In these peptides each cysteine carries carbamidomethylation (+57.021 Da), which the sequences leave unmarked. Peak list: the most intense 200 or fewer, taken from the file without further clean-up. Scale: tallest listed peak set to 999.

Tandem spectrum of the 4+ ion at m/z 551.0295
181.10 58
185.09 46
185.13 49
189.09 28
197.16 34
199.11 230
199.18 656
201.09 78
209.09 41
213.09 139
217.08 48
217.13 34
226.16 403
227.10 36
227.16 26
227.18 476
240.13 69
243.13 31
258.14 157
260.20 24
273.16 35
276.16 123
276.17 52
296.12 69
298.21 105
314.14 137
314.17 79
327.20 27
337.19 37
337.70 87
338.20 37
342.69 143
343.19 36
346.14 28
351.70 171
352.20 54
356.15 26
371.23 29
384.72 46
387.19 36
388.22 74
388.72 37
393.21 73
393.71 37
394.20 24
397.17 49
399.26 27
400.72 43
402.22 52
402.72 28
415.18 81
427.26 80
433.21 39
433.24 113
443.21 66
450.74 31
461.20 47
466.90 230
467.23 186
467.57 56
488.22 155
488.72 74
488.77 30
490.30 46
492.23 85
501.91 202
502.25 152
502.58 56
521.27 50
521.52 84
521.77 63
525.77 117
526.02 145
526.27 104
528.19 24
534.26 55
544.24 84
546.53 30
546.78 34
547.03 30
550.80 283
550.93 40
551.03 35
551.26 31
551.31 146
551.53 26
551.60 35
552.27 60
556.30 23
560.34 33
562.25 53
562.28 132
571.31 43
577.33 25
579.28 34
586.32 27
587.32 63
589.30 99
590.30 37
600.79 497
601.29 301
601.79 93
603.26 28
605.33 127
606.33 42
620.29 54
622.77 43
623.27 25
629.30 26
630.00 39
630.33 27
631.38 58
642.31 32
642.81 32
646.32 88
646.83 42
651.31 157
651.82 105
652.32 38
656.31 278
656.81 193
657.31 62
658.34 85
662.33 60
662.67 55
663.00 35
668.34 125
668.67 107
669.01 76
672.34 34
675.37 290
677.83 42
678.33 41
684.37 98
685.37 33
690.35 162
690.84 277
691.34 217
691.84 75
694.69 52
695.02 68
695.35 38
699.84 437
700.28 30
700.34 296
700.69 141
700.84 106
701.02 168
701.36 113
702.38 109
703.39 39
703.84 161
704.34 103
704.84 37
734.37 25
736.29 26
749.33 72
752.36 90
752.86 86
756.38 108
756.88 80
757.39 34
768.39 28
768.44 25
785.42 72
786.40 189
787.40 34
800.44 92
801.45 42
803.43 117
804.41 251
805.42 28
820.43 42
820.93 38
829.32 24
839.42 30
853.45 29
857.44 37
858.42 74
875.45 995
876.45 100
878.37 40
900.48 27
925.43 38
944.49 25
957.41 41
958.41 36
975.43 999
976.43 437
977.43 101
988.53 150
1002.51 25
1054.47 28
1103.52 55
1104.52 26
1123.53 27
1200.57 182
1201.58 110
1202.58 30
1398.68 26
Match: TPDTFKLPTPKPEEQSEEK - 99%
Elemental formula: C97H153N23O35 | Calculated monoisotopic mass: 2200.0899 Da | Share of listed intensity explained: 55% | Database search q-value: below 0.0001 | Taxon: Chaetomium thermophilum
Ion assignments: 276.16 [y2+], 492.23 [y4+], 620.29 [y5+], 749.33 [y6+], 878.37 [y7+], 975.43 [y8+], 488.22 [y8++], 1103.52 [y9+], 1200.57 [y10+], 600.79 [y10++], 651.31 [y11++], 1398.68 [y12+], 699.84 [y12++], 466.90 [y12+++], 756.38 [y13++], 820.43 [y14++], 944.49 [y16++], 630.00 [y16+++], 668.34 [y17+++], 700.69 [y18+++], 525.77 [y18++++], 199.11 [b2+], 314.14 [b3+], 415.18 [b4+], 562.25 [b5+], 690.35 [b6+], 803.43 [b7+], 402.22 [b7++], 900.48 [b8+], 450.74 [b8++], 258.14 [y2-H2O+], 387.19 [y3-H2O+], 603.26 [y5-NH3+], 957.41 [y8-H2O+], 642.31 [y11-H2O++], 690.84 [y12-H2O++], 181.10 [b2-H2O+], 296.12 [b3-H2O+], 397.17 [b4-H2O+], 544.24 [b5-H2O+], 672.34 [b6-H2O+], 785.42 [b7-H2O+], 786.40 [b7-NH3+], 393.21 [b7-H2O++], 605.33 [b11-NH3++], 534.26 [a5+], 546.53 [prec-H2O++++], 546.78 [prec-NH3++++], 551.03 [prec++++], 734.37 [prec+++], 185.09 [int(PD-CO)], 189.09 [int(DT-CO)], 209.09 [int(PE-H2O)], 213.09 [int(PD)], 217.08 [int(DT)], 226.16 [int(PK)], 227.10 [int(PE)], 276.17 [int(FK)], 327.20 [int(TPK)], 356.15 [int(PEE)], 461.20 [int(PDTF)], 490.30 [int(TFKL)], 589.30 [int(PDTFK)], 700.28 [int(PEEQSE)], 702.38 [int(PDTFKL)], 227.16 [int(PK) 13C], 393.71 [b7-H2O++ 13C], 402.72 [b7++ 13C], 467.23 [y12+++ 13C], 467.57 [y12+++ 13C2], 488.72 [y8++ 13C], 526.02 [y18++++ 13C], 526.27 [y18++++ 13C2], 547.03 [prec-NH3++++ 13C], 590.30 [int(PDTFK) 13C], 601.29 [y10++ 13C], 601.79 [y10++ 13C2], 630.33 [y16+++ 13C], 642.81 [y11-H2O++ 13C], 651.82 [y11++ 13C], 652.32 [y11++ 13C2], 668.67 [y17+++ 13C], 669.01 [y17+++ 13C2], 691.34 [y12-H2O++ 13C], 691.84 [y12-H2O++ 13C2], 700.34 [y12++ 13C], 700.84 [y12++ 13C2], 701.02 [y18+++ 13C], 701.36 [y18+++ 13C2], 703.39 [int(PDTFKL) 13C], 756.88 [y13++ 13C], 757.39 [y13++ 13C2], 820.93 [y14++ 13C], 958.41 [y8-H2O+ 13C], 976.43 [y8+ 13C], 977.43 [y8+ 13C2], 1104.52 [y9+ 13C], 1201.58 [y10+ 13C], 1202.58 [y10+ 13C2]
Looks chimeric with: ILAELEKSQA (2+), giving 227.18 [b2+], 298.21 [b3+], 427.26 [b4+], 433.24 [y4+], 562.28 [y5+], 675.37 [y6+], 804.41 [y7+], 875.45 [y8+], 988.53 [y9+]

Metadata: The sample under study is from Thermochaetoides thermophila. Experimental condition: material: purified mitochondrial complex I. The digesting enzyme was trypsin. MS instrument: Orbitrap Fusion Lumos | fragmentation: HCD.